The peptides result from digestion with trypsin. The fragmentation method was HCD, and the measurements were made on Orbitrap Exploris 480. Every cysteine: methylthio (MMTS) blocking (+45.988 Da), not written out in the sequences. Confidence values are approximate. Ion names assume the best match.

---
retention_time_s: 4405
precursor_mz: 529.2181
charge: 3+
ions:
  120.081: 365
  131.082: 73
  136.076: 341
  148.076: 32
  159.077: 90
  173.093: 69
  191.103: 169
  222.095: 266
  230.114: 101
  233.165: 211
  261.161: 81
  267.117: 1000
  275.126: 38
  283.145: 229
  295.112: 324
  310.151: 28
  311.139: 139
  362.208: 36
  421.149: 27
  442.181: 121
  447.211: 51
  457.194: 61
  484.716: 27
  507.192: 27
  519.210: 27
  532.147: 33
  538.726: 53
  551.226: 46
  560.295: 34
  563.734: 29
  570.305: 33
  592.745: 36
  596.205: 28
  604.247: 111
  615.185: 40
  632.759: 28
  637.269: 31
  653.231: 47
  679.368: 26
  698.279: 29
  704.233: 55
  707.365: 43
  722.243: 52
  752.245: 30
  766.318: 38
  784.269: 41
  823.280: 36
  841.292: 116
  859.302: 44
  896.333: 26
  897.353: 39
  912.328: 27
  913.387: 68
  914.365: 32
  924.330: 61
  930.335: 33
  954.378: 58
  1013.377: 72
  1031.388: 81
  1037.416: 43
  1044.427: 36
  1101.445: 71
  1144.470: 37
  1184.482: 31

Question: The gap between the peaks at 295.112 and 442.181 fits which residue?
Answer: The spacing comes out at 147.069. That corresponds to phenylalanine (F), residue mass 147.068.

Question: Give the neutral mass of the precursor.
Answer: 1584.632 Da, from (m/z − 1.00728) × 3.

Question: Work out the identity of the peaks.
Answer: y2 at 191.103; y7 at 722.243; y8 at 859.302; y9 at 930.335; y10 at 1031.388; y11 at 1144.470; b2 at 295.112; b3 at 442.181; b10 2+ at 604.247; b12 2+ at 698.279; y2-H2O at 173.093; y3-H2O at 230.114; y7-H2O at 704.233; y8-H2O at 841.292; y8-H2O 2+ at 421.149; y9-H2O at 912.328; y10-H2O at 1013.377; y10-H2O 2+ at 507.192; y11-H2O 2+ at 563.734; y12-H2O 2+ at 637.269; a2 at 267.117; internal GT-CO at 131.082; internal GT at 159.077; internal FL-CO at 233.165; internal FL at 261.161; internal HH at 275.126; internal YF-CO at 283.145; internal TAH at 310.151; internal YF at 311.139; internal FLT at 362.208; internal TAHH at 447.211; Imm-F at 120.081; Imm-Y at 136.076

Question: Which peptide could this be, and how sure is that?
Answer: MYFLTAHHCGMGTA
Estimated confidence: 0.99

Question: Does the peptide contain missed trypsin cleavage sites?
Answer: None present.